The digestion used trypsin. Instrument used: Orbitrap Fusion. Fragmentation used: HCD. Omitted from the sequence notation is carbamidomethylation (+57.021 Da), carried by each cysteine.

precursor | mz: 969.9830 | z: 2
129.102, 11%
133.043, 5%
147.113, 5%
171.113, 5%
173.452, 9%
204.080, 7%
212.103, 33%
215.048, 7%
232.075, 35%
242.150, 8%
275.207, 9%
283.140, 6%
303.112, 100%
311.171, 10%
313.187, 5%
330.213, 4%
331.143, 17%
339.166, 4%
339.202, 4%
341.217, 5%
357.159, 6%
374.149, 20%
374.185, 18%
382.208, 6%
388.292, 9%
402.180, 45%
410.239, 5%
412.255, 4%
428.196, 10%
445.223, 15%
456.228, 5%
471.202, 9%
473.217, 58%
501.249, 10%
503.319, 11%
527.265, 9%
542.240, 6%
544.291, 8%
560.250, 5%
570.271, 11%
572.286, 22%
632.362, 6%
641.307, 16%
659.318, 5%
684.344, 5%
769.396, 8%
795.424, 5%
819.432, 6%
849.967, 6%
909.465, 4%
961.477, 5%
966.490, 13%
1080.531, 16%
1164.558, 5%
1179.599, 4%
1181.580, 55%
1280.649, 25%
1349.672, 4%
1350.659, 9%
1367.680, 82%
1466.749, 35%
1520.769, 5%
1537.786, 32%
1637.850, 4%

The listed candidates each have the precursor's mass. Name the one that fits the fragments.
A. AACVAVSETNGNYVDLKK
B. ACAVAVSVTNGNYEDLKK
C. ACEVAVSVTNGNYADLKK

B
b and y ion matches: 15 for A, 22 for B and 5 for C.

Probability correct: 0.99
Ions assigned: b3 at 303.112; y12 at 1367.680; b5 at 473.217; y10 at 1181.580; b4 at 402.180; b2 at 232.075; y13 at 1466.749; y14 at 1537.786; y11 at 1280.649; b6 at 572.286; a4 at 374.185; CAV internal at 331.143; y9 at 1080.531; b7-18 at 641.307; a5 at 445.223; y8 at 966.490; y1-18 at 129.102; y4 at 503.319; y2 at 275.207; y3 at 388.292; y12-17 at 1350.659; AVA internal at 242.150; a6 at 544.291; y14^2 at 769.396; a2 at 204.080; y5 at 632.362; y6 at 795.424; b7 at 659.318; AVAV internal at 341.217; y1 at 147.113; AV internal at 171.113; y10-17 at 1164.558; parent-17^2 at 961.477; y12^2 at 684.344; C(cam) immonium at 133.043; y14-17 at 1520.769; y7 at 909.465; y12-18 at 1349.672